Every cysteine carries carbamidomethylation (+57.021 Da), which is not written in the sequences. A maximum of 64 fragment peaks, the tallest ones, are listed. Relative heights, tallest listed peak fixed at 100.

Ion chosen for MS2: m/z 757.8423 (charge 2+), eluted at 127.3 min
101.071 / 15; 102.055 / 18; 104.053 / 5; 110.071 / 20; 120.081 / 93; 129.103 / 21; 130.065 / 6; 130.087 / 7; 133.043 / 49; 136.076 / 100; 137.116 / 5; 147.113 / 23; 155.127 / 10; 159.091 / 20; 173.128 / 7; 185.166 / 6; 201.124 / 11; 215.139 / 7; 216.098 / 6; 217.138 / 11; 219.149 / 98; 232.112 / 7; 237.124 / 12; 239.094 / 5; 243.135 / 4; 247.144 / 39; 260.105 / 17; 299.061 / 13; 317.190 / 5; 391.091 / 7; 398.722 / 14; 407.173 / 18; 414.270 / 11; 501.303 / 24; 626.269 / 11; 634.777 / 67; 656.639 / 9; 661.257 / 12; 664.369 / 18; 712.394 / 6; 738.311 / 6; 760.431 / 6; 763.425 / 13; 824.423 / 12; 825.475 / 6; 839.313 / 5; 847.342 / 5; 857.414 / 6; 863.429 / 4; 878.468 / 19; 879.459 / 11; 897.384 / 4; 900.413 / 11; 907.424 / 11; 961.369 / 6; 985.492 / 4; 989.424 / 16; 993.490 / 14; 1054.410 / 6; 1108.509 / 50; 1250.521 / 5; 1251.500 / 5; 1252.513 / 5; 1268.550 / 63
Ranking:
1. FVCN(+0.98)DDVYSGPLK, probability 90%
Formula: C67H99N15O23S | Monoisotopic mass: 1513.6759 Da | Share of listed intensity explained: 69% | Bond coverage: 9 of 12
Assignments: 136.08 (immonium Y), 219.15 (a2+), 120.08 (immonium F), 634.78 (y11++), 1268.55 (y11+), 1108.51 (y10+), 133.04 (immonium C(cam)), 247.14 (b2+), 501.30 (y5+), 147.11 (y1+), 129.10 (y1-H2O+), 878.47 (y8+), 664.37 (y6+), 407.17 (b3+), 260.11 (int VC), 993.49 (y9+), 763.43 (y7+), 626.27 (y11-NH3++), 414.27 (y4+), 130.09 (y1-NH3+), 391.09 (int CN(+0.98)D), 232.11 (int VC-CO), 1252.51 (y11-NH3+ isotope), 1251.50 (y11-NH3+), 1250.52 (y11-H2O+)

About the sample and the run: The analysed material came from Homo sapiens. Sample conditions: material: prostate tissue (FFPE); method: Super-SILAC spike-in, Q Exactive; extract: whole cell protein extract, FASP, SAX fractionated. The digestion used trypsin. The method of fragmentation was HCD.